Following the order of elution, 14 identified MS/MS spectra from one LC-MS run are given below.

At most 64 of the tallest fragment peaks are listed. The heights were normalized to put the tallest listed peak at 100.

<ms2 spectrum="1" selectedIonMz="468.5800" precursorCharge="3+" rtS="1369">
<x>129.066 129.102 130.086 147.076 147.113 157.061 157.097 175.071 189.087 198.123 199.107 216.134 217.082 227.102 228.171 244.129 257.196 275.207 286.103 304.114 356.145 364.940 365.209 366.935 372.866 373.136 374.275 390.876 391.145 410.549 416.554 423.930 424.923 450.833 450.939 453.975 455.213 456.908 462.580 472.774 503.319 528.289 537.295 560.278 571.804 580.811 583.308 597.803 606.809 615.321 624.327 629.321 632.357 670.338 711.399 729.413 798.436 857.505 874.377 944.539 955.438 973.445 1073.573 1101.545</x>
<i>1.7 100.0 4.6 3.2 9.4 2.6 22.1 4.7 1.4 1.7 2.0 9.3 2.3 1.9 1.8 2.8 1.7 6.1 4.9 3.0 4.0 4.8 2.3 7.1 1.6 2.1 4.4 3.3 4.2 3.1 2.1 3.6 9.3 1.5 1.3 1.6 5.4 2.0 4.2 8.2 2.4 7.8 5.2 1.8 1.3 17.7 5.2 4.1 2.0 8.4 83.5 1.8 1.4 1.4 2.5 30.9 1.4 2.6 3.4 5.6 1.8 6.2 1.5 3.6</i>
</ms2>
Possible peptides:
1. GVSSESKPEEVKK	0.90
Ions assigned:
129.102  a2
130.086  y1-NH3
147.076  SS-CO internal
147.113  y1
157.061  SS-H2O internal
157.097  b2
175.071  SS internal
189.087  SE-CO internal
199.107  PE-CO internal
216.134  a3
217.082  SE internal
227.102  PE internal
228.171  VK internal
244.129  b3
257.196  y2-H2O
275.207  y2
286.103  SSE-H2O internal
304.114  SSE internal
356.145  PEE internal
365.209  y6^2
374.275  y3
391.145  SSES internal
416.554  y11^3
455.213  PEEV internal
462.580  p-H2O^3
472.774  y8^2
503.319  y4
528.289  y9-H2O^2
537.295  y9^2
571.804  y10-H2O^2
580.811  y10^2
583.308  PEEVK internal
615.321  y11-H2O^2
624.327  y11^2
629.321  b12^2
632.357  y5
711.399  y6-H2O
729.413  y6
857.505  y7
944.539  y8
1073.573  y9

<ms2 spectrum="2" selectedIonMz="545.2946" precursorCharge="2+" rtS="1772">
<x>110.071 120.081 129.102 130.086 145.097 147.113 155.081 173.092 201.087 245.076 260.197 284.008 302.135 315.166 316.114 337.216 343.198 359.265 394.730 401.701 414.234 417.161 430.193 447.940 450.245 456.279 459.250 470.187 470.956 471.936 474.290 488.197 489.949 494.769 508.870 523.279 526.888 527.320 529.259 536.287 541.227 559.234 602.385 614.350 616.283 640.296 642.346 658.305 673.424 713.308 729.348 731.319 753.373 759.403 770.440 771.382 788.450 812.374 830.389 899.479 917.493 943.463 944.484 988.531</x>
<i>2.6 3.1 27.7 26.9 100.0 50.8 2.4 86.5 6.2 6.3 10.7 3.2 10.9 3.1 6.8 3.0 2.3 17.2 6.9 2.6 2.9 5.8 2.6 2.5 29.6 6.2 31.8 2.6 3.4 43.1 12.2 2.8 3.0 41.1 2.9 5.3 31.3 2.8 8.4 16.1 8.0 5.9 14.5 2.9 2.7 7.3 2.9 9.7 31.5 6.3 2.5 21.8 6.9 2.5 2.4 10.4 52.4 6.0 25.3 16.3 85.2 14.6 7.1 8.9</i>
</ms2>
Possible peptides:
1. TAEDAKDVIK	0.99
Ions assigned:
129.102  y1-H2O
130.086  y1-NH3
145.097  a2
147.113  y1
155.081  b2-H2O
173.092  b2
201.087  AE internal
245.076  ED internal
260.197  y2
302.135  b3
315.166  DAK internal
316.114  AED internal
337.216  y6^2
343.198  KDV internal
359.265  y3
394.730  y7^2
414.234  AKDV internal
417.161  b4
430.193  DAKD internal
450.245  y8-H2O^2
456.279  y4-H2O
459.250  y8^2
470.187  b5-H2O
474.290  y4
488.197  b5
494.769  y9^2
536.287  p-H2O^2
602.385  y5
673.424  y6
713.308  b7-H2O
731.319  b7
770.440  y7-H2O
788.450  y7
812.374  b8-H2O
830.389  b8
899.479  y8-H2O
917.493  y8
943.463  b9
988.531  y9

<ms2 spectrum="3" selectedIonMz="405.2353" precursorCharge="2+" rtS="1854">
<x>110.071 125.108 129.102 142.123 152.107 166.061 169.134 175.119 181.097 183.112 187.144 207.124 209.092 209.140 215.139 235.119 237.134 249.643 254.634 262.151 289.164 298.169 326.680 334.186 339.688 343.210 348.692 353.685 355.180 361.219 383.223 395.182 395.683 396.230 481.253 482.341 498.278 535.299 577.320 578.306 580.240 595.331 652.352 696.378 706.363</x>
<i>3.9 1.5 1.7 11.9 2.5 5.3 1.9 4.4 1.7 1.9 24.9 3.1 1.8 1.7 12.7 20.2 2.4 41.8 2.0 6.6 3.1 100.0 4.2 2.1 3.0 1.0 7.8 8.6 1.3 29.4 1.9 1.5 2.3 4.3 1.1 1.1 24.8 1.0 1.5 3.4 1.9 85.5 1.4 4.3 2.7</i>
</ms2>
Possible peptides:
1. ITPHVSR	0.99
Ions assigned:
110.071  imm. H
175.119  y1
187.144  a2
207.124  PH-CO internal
209.140  HV-CO internal
215.139  b2
235.119  PH internal
237.134  HV internal
249.643  y4^2
262.151  y2
289.164  y5-H2O^2
298.169  y5^2
334.186  PHV internal
339.688  y6-H2O^2
343.210  y3-H2O
348.692  y6^2
361.219  y3
396.230  p-H2O^2
481.253  y4-NH3
498.278  y4
577.320  y5-H2O
578.306  y5-NH3
595.331  y5
696.378  y6

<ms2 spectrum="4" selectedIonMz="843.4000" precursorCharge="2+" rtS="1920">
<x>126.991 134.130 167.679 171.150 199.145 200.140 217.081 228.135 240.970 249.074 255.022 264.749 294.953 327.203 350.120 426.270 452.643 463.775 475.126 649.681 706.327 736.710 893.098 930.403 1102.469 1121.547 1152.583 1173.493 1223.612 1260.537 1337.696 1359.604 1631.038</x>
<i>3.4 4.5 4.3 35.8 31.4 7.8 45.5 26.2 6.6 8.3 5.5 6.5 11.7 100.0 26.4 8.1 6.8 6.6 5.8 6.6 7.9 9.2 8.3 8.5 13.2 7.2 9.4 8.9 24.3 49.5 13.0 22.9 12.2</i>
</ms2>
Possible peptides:
1. VVQVSAGDSHTAALTDD	0.99
Ions assigned:
171.150  a2
199.145  b2
200.140  VQ-CO internal
217.081  TD internal
228.135  VQ internal
249.074  y2
327.203  b3
350.120  y3
426.270  b4
706.327  y7
930.403  y9
1102.469  y11
1152.583  b12
1173.493  y12
1223.612  b13
1260.537  y13
1359.604  y14

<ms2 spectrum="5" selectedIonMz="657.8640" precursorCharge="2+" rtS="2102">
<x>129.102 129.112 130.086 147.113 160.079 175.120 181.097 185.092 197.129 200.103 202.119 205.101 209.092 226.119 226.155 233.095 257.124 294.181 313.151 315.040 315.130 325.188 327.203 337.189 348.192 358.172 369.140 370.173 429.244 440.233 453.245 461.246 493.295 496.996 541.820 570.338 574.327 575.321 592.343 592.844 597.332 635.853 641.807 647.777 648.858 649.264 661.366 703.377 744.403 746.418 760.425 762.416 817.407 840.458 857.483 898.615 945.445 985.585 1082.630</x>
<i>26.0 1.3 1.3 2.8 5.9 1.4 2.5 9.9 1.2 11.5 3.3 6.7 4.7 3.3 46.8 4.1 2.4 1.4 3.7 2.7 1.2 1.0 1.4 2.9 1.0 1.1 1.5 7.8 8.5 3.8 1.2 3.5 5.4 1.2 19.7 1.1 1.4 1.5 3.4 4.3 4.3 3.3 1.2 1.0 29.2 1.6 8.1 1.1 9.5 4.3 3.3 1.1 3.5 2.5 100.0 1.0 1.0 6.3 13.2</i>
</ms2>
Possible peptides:
1. MTPKPVSIATNR	0.99
Ions assigned:
129.112  imm. R
175.120  y1
197.129  PV internal
205.101  a2
226.155  PK internal
233.095  b2
327.203  TPK internal
429.244  y8^2
440.233  b4-H2O
461.246  y4
493.295  y9^2
541.820  y10^2
574.327  y5
592.343  y11^2
592.844  y11^2 iso1
648.858  p-H2O^2
661.366  y6
760.425  y7
840.458  y8-NH3
857.483  y8
985.585  y9
1082.630  y10

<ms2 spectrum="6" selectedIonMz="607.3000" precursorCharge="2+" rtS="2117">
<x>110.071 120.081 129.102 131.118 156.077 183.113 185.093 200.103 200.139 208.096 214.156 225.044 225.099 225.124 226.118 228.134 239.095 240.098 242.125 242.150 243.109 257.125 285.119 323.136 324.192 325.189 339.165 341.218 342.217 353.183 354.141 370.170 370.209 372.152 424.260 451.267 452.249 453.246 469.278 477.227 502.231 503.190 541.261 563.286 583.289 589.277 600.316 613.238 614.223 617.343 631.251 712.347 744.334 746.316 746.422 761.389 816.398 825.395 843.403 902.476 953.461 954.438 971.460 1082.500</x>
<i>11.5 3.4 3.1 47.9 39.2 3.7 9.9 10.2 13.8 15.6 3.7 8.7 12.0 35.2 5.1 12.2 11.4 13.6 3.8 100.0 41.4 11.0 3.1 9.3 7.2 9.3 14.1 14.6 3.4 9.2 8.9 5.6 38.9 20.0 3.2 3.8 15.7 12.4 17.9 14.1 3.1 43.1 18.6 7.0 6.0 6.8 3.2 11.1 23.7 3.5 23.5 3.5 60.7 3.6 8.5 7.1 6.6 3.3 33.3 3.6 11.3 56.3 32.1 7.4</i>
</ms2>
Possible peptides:
1. LQQVLQMESH selected as M+1	0.90
Ions assigned:
110.071  imm. H
156.077  y1
200.139  QV-CO internal
214.156  a2
225.099  y2-H2O
225.124  b2-NH3
228.134  QV internal
242.150  b2
243.109  y2
257.125  QQ internal
341.218  QVL internal
342.217  a3
353.183  b3-NH3
354.141  y3-H2O
370.209  b3
372.152  y3
451.267  b4-H2O
452.249  b4-NH3
469.278  b4
477.227  y8-H2O^2
502.231  LQME internal
503.190  y4
541.261  y9-H2O^2
613.238  y5-H2O
614.223  y5-NH3
631.251  y5
744.334  y6
825.395  y7-H2O
843.403  y7
954.438  y8-NH3
971.460  y8
1082.500  y9-NH3

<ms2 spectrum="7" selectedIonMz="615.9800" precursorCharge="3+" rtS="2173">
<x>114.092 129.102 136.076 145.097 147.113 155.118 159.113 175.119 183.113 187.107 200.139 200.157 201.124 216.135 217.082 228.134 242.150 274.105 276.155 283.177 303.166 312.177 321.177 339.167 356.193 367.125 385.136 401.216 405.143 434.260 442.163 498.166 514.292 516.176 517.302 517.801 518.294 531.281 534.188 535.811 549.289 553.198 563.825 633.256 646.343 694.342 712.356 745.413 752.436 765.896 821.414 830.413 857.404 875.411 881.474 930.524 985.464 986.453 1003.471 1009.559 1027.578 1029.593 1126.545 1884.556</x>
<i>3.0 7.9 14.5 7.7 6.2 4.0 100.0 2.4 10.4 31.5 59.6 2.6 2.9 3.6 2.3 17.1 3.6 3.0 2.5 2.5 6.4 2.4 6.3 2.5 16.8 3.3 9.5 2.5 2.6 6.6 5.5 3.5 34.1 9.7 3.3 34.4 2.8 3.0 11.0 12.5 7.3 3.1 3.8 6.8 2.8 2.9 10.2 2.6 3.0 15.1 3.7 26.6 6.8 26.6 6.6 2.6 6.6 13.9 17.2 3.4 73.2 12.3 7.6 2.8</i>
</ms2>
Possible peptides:
1. SVEGSEMVPGKVELQEK	0.99
Ions assigned:
129.102  y1-H2O
147.113  y1
159.113  a2
187.107  b2
217.082  SE internal
242.150  LQ internal
274.105  EGS internal
276.155  y2
283.177  PGK internal
405.143  GSEM internal
514.292  y9^2
517.302  y4
563.825  y10^2
646.343  y5
745.413  y6
765.896  y14^2
821.414  y15-H2O^2
830.413  y15^2
930.524  y8
1009.559  y9-H2O
1027.578  y9

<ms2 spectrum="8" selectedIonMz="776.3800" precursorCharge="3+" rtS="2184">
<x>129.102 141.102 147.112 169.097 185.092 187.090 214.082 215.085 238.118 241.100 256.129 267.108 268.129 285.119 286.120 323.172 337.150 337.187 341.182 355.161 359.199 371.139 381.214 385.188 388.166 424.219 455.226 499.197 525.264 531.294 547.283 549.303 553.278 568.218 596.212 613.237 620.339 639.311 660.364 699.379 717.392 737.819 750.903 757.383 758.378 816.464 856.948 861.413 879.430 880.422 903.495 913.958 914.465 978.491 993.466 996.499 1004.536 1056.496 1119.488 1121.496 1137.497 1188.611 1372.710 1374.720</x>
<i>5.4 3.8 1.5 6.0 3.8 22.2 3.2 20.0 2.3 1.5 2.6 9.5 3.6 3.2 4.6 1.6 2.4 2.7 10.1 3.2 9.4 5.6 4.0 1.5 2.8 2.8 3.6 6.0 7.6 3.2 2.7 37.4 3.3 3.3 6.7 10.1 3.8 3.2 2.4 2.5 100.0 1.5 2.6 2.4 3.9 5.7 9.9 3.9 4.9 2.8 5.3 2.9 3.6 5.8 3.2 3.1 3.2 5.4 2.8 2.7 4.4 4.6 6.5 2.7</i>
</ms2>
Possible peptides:
1. (+42.01)-VAC(+57.02)QNPDKPSPSTSVPAPASFK	0.98
Ions assigned:
129.102  y1-H2O
141.102  PA-CO internal
147.112  y1
169.097  PA internal
185.092  PS internal
238.118  PAS-H2O internal
256.129  PAS internal
337.187  PAPA internal
341.182  PDK internal
359.199  y7^2
381.214  y3
424.219  PAPAS internal
455.226  NPDK internal
525.264  PDKPS internal
531.294  y5-H2O
549.303  y5
620.339  y6
699.379  y7-H2O
717.392  y7
750.903  y15^2
816.464  y8
856.948  y17^2
903.495  y9
913.958  y18^2
914.465  y18^2 iso1
1004.536  y10
1121.496  b10-H2O
1188.611  y12
1372.710  y14

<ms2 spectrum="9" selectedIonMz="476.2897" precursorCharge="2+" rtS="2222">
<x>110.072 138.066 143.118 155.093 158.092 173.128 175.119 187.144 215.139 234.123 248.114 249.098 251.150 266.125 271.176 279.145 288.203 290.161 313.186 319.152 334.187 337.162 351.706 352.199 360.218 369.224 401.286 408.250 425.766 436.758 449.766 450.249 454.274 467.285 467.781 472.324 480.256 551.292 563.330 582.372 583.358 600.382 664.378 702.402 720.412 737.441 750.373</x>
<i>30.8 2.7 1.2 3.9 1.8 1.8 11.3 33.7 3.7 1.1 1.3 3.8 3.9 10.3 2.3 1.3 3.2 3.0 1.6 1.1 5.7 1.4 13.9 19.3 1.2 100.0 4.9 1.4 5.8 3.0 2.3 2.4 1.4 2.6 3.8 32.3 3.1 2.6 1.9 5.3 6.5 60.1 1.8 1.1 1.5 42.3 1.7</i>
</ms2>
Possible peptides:
1. TLHQALLR	0.99
Ions assigned:
110.072  imm. H
158.092  y1-NH3
175.119  y1
187.144  a2
215.139  b2
251.150  LH internal
266.125  HQ internal
271.176  y2-NH3
288.203  y2
313.186  QAL internal
334.187  b3-H2O
337.162  HQA internal
352.199  b3
369.224  y6^2
401.286  y3
425.766  y7^2
450.249  LHQA internal
467.285  p-H2O^2
467.781  p-NH3^2
472.324  y4
480.256  b4
551.292  b5
583.358  y5-NH3
600.382  y5
664.378  b6
720.412  y6-NH3
737.441  y6

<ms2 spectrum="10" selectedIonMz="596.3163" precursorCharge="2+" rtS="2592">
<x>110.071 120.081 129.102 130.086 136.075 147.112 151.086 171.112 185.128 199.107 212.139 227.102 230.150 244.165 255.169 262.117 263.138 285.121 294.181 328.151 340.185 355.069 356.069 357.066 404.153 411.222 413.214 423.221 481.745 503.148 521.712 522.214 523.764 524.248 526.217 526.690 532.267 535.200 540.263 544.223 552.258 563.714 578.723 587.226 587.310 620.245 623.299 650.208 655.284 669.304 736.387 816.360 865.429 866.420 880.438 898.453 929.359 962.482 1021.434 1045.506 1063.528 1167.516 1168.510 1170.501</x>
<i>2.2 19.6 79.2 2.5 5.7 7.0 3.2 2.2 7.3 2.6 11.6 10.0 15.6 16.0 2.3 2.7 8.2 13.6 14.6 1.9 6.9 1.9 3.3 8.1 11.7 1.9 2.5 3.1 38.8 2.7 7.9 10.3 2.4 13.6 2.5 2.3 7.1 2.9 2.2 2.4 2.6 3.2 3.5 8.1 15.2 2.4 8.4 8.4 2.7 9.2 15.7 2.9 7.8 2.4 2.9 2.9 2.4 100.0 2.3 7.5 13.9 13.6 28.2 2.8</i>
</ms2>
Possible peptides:
1. KTPELAEEFK	0.99
Ions assigned:
120.081  imm. F
129.102  y1-H2O
130.086  y1-NH3
147.112  y1
171.112  TP-CO internal
185.128  LA internal
199.107  TP internal
212.139  b2-H2O
227.102  PE internal
230.150  b2
294.181  y2
328.151  TPE internal
340.185  PEL internal
411.222  PELA internal
423.221  y3
481.745  y8^2
532.267  y9^2
540.263  PELAE internal
552.258  y4
587.310  p-H2O^2
623.299  y5
669.304  PELAEE internal
736.387  y6
865.429  y7
880.438  b8-H2O
898.453  b8
962.482  y8
1045.506  b9
1063.528  y9

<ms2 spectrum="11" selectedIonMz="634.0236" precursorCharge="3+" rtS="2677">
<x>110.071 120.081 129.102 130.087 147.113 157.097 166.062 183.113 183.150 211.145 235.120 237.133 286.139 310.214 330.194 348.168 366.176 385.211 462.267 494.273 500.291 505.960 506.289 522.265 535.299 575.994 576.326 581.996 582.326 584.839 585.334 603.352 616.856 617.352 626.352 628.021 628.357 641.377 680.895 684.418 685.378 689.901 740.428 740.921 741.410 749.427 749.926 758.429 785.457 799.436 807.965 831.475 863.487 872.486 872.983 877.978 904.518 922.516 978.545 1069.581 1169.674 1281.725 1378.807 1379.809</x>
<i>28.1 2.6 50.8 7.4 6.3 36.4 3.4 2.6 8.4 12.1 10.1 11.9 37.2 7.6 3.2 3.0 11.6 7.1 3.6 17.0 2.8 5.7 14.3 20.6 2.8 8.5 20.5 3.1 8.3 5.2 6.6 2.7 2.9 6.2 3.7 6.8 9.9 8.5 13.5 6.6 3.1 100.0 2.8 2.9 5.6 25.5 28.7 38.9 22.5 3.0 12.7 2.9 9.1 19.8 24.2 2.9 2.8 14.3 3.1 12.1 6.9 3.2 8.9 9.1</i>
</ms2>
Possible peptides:
1. GVEVHPLVFHTNRGPIK	0.99
Ions assigned:
110.071  imm. H
120.081  imm. F
129.102  a2
130.087  y1-NH3
147.113  y1
157.097  b2
183.150  PL-CO internal
211.145  PL internal
235.120  HP internal
237.133  VH internal
286.139  b3
310.214  PLV internal
348.168  EVH-H2O internal
366.176  EVH internal
385.211  b4
494.273  a5
522.265  b5
535.299  y9^2
576.326  y10-NH3^2
581.996  y15^3
584.839  y10^2
628.021  p-H2O^3
628.357  p-NH3^3
641.377  y11^2
680.895  y12-H2O^2
684.418  y6
689.901  y12^2
749.427  y13-H2O^2
749.926  y13-NH3^2
758.429  y13^2
785.457  y7
799.436  y14-NH3^2
807.965  y14^2
831.475  b8
863.487  y15-H2O^2
872.486  y15^2
872.983  y15^2 iso1
904.518  y8-H2O
922.516  y8
978.545  b9
1069.581  y9
1281.725  y11
1378.807  y12
1379.809  y12 iso1

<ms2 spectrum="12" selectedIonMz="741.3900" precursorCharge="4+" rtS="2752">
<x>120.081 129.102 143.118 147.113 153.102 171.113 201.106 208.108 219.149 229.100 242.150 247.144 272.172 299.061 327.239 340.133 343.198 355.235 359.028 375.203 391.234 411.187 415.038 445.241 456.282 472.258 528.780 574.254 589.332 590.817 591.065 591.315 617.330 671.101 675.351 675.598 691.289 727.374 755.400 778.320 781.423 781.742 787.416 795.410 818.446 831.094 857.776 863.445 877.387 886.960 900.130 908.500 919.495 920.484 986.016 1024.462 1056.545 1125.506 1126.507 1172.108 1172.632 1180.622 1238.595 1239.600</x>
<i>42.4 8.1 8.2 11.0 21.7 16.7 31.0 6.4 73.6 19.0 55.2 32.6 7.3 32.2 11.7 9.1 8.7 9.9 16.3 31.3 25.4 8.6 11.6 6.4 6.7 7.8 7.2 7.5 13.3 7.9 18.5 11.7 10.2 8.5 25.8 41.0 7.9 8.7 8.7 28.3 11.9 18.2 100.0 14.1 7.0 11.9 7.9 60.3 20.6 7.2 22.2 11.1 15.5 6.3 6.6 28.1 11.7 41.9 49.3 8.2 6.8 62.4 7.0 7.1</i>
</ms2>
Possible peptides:
1. FVQPMPGEGLRPSLPTQAHTTQPTPFK	0.90
Ions assigned:
120.081  imm. F
129.102  y1-H2O
143.118  GL-CO internal
147.113  y1
171.113  GL internal
201.106  PM-CO internal
219.149  a2
229.100  PM internal
247.144  b2
375.203  b3
391.234  y3
472.258  b4
528.780  y9^2
589.332  y5
727.374  y13^2
755.400  b14^2
787.416  y22^3
795.410  b15-NH3^2
818.446  y7
831.094  y23^3
863.445  y24^3
919.495  y8
1056.545  y9
1172.108  y22-NH3^2
1180.622  y22^2

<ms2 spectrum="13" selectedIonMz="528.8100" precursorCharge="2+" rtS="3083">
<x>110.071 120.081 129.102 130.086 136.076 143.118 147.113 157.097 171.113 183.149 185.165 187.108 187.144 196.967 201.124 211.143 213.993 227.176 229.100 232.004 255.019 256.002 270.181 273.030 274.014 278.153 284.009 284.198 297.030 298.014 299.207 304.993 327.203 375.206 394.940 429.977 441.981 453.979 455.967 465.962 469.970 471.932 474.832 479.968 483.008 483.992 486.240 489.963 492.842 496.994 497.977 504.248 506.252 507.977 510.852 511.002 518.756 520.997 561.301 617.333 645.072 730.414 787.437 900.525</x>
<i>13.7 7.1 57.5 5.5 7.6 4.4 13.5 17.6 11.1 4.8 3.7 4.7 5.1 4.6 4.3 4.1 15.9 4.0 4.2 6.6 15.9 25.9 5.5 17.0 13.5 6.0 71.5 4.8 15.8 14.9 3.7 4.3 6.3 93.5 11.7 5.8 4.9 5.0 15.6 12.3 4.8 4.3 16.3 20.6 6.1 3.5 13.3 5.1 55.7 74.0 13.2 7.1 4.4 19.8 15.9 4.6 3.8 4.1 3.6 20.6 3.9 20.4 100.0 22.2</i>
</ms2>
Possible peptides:
1. GVIGLLEPMK	0.99
Ions assigned:
129.102  a2
130.086  y1-NH3
147.113  y1
157.097  b2
270.181  b3
278.153  y2
284.198  IGL internal
299.207  a4
327.203  b4
375.206  y3
486.240  y4-H2O
504.248  y4
617.333  y5
730.414  y6
787.437  y7
900.525  y8

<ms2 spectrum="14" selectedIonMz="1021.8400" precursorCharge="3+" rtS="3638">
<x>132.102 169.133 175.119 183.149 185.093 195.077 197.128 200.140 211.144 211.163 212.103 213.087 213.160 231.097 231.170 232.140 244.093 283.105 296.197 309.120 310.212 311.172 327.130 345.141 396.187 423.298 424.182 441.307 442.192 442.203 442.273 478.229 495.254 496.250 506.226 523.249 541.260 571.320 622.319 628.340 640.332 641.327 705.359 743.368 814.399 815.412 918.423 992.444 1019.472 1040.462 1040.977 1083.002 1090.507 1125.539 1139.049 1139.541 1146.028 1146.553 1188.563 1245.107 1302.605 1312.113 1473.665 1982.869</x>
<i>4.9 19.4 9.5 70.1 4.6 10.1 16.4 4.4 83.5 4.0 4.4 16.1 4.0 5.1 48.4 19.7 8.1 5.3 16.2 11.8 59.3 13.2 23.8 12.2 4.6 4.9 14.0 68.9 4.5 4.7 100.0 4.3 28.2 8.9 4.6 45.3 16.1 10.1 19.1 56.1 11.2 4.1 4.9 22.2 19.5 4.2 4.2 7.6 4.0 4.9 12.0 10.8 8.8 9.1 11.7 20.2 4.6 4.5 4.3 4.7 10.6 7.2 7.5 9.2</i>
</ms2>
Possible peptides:
1. (+43.01)-VSLAAELSKETNPVVFFDVC(+57.02)ADGEPLGR	0.90
Ions assigned:
175.119  y1
212.103  b2-H2O
232.140  y2
244.093  ADG internal
296.197  PVV internal
311.172  NPV internal
327.130  ETN-H2O internal
345.141  ETN internal
442.192  ETNP internal
442.273  y4
571.320  y5
628.340  y6
705.359  PVVFFD internal
743.368  y7
814.399  y8
1302.605  b24-H2O^2

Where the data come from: Sample source (organism): Homo sapiens. Acquired with HCD fragmentation.